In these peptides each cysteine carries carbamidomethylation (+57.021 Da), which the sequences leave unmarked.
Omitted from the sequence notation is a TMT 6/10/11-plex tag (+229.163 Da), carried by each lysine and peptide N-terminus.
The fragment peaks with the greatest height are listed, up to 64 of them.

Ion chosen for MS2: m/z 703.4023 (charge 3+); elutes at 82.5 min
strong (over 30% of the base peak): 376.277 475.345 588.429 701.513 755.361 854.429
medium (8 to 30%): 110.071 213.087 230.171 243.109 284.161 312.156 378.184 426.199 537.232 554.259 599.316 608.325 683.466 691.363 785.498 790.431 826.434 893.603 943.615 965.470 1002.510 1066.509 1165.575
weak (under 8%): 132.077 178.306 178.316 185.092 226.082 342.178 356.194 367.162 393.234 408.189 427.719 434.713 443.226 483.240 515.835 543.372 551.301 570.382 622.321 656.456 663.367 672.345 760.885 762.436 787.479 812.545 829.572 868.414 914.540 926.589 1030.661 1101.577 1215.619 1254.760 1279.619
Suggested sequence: YTGGM(+15.99)VPDVNQIIVK
ID confidence: 99%
Formula: C89[13C]8H160N20[15N]2O27S
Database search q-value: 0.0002
Neutral mass: 2107.185 Da
Fragment annotation:
185.092: int PD-CO
213.087: int PD
230.171: intact tag
243.109: int NQ
312.156: int VPD
342.178: int VNQ
356.194: int NQI
376.277: y(1)
393.234: b(1)
426.199: int PDVN
475.345: y(2)
551.301: b(3)
554.259: int PDVNQ
588.429: y(3)
608.325: b(4)
691.363: b(5)-CH4SO
701.513: y(4)
755.361: b(5)
790.431: b(6)-CH4SO
812.545: y(5)-NH3
826.434: a(6)
829.572: y(5)
854.429: b(6)
926.589: y(6)-NH3
943.615: y(6)
1002.510: b(8)-CH4SO
1066.509: b(8)
1101.577: b(9)-CH4SO
1165.575: b(9)
1254.760: y(9)
1279.619: b(10)
Likely also present: IQVIPLHLPPGDPTPER, charge 3, m/z 703.41; its peaks: b(3) 570.382, y(5) 599.316, b(4) 683.466, y(8) 868.414, b(6) 893.603, y(9) 965.470, b(7) 1030.661, y(11) 1215.619

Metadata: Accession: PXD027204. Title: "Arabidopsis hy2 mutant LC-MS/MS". Species: Arabidopsis thaliana. The study asks how the phytochromobilin synthase gene HY2 takes part in the salt stress response of Arabidopsis. Seedlings of wild type (Col-4) and the hy2 mutant were treated with 200 mM NaCl or water (mock) for 5 h. Proteins were compared by TMT6-labelled quantitative proteomics with peptide pre-fractionation. Sample details: strain: Col-4; material: seedlings; genotype: wild type; medium: half-strength Murashige and Skoog, 1% sucrose, agar; fraction: 5. Cleavage enzyme: trypsin. MS/MS on Orbitrap Fusion Lumos, fragmentation by HCD.